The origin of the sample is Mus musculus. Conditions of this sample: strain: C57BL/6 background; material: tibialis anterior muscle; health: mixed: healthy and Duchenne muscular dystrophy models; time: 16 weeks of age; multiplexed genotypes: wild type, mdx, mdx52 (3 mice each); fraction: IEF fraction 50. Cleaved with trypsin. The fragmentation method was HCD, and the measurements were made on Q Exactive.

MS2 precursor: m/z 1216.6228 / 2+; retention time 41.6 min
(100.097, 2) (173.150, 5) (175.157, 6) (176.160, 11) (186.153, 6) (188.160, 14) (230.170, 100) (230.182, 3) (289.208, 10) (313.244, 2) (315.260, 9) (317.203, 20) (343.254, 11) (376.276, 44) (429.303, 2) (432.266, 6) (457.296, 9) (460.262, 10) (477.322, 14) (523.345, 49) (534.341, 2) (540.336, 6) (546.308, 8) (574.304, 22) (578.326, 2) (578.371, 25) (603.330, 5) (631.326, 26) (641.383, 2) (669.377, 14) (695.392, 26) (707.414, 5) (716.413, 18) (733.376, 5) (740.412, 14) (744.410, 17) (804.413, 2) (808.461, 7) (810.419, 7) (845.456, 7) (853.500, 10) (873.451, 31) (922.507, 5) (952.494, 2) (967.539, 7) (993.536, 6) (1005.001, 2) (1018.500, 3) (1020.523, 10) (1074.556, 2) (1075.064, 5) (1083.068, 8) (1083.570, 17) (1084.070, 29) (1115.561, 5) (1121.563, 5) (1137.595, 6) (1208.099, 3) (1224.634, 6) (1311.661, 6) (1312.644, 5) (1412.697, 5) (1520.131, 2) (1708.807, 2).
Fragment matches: 376.276 = y1, 477.322 = y2, 578.371 = y3, 707.414 = y4, 808.461 = y5, 922.507 = y6, 993.536 = y7, 1137.595 = y9, 1224.634 = y10, 1311.661 = y11, 1412.697 = y12, 317.203 = b1, 460.262 = b2, 574.304 = b3, 631.326 = b4, 744.410 = b5, 873.451 = b6, 1020.523 = b7, 1121.563 = b8, 289.208 = a1, 432.266 = a2, 546.308 = a3, 603.330 = a4, 716.413 = a5, 845.456 = a6, 1208.099 = parent-17^2+, 230.170 = tag ion
Best hit: [TMT6plex]-SE[Methyl]NGLEFTSSGSANTETTK[TMT6plex] [0.90]
Molecular formula: C96[13C]8H168N24[15N]2O40
Precursor error: +7.8 ppm
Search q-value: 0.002
Taxon: Mus musculus
Measured neutral mass: 2431.231 Da
Order taken from the database: G11-S12